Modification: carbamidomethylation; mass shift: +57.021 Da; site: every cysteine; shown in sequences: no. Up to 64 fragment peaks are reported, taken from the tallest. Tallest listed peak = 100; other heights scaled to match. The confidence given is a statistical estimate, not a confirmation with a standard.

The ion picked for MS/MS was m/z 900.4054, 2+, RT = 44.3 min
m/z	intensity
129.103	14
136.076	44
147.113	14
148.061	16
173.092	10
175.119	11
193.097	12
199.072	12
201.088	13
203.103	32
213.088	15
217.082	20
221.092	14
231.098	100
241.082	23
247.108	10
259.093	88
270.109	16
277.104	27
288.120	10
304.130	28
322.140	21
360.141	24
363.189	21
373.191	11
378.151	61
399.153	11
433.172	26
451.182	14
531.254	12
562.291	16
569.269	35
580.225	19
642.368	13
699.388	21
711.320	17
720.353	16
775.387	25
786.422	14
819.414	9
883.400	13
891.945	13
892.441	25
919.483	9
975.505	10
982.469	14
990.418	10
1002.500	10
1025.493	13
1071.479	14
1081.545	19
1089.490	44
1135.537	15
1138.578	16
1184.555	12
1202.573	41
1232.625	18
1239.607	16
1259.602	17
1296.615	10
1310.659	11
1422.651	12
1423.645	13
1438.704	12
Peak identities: 231.098 TE internal | 259.093 y2-H2O | 378.151 y3 | 1089.490 b11 | 136.076 imm(Y) | 1202.573 b12 | 203.103 TE-CO internal | 304.130 GYT-H2O internal | 277.104 y2 | 360.141 y3-H2O | 322.140 GYT internal | 217.082 SE internal | 580.225 y5-H2O | 1232.625 y12-CH4SO | 711.320 y6 | 1259.602 b13 | 270.109 b3-H2O | 1138.578 b12-CH4SO | 148.061 y1 | 213.088 TE-H2O internal | 451.182 GYTE internal | 1071.479 b11-H2O | 221.092 GY internal | 1423.645 b14 13C | 1025.493 b11-CH4SO | 642.368 PM(ox)KGVI internal | 201.088 b2 | 199.072 SE-H2O internal | 193.097 GY-CO internal | 1184.555 b12-H2O | 1422.651 b14 | 373.191 PM(ox)K internal | 399.153 b4-H2O | 173.092 a2 | 288.120 b3 | 1296.615 y12 | 990.418 b10
Proposed peptide: EASESGPM(ox)KGVIGYTEE [0.95]
Error: +1.7 ppm; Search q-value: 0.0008; Organism: Ectocarpus siliculosus; Cleavage: one end was not made by the enzyme

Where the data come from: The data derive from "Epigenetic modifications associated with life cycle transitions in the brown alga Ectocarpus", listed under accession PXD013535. Sample source (organism): Ectocarpus siliculosus. Recorded for this sample: strain: Ec32; material: histones from isolated nuclei; extract: acid-extracted histones, SDS-PAGE gel band, protease digest. The peptides come from proteins digested with trypsin. Fragmentation: HCD; instrument: Q Exactive HF-X.